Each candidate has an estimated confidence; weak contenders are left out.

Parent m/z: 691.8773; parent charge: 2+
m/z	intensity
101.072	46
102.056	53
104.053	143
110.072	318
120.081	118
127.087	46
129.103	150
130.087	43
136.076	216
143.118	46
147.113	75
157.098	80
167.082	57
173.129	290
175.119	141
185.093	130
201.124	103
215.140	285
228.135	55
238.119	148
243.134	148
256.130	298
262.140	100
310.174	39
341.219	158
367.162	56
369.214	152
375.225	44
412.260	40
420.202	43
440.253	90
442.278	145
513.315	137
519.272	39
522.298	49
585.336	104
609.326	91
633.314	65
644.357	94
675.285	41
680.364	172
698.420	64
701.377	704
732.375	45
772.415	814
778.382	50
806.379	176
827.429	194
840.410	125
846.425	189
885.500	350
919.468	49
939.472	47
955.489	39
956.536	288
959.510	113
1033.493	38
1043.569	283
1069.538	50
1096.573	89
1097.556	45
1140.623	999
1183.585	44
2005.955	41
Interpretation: LEPSALAGMAGPLR (99%)
Modifications: none
Molecular formula: C60H103N17O18S
Calculated mass: 1381.7388 Da
Precursor mass error: +0.9 ppm
Matched intensity: 58%
Bond coverage: 10 of 13
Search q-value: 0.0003
From protein: D-serine dehydratase (dsdA, A0AB37VNS2)
Protein positions: 383-396
Organism: Enterobacter cloacae
Observed mass: 1381.740 Da
Order not fixed by the main ion series: L1-E2, G11-L13
Fragment matches: {"imm E": 102.056, "imm M": 104.053, "int. PS-CO": 157.098, "int. PS-H2O": 167.082, "y1": 175.119, "int. PS": 185.093, "a2": 215.140, "int. PSA-H2O": 238.119, "b2": 243.134, "int. PSA": 256.130, "int. PSAL": 369.214, "int. PSALA": 440.253, "y4": 442.278, "y5": 513.315, "y6": 644.357, "y7": 701.377, "y8": 772.415, "y9": 885.500, "y10": 956.536, "y11": 1043.569, "y12": 1140.623}

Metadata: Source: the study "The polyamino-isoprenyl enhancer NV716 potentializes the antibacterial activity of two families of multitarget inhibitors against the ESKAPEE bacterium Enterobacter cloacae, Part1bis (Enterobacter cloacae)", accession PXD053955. Source organism: Enterobacter cloacae. Digestion of the proteins employed trypsin. Measurements were performed with Q Exactive Plus as the instrument. Where isotope peaks gave a fragment's charge, it was converted to its singly charged m/z.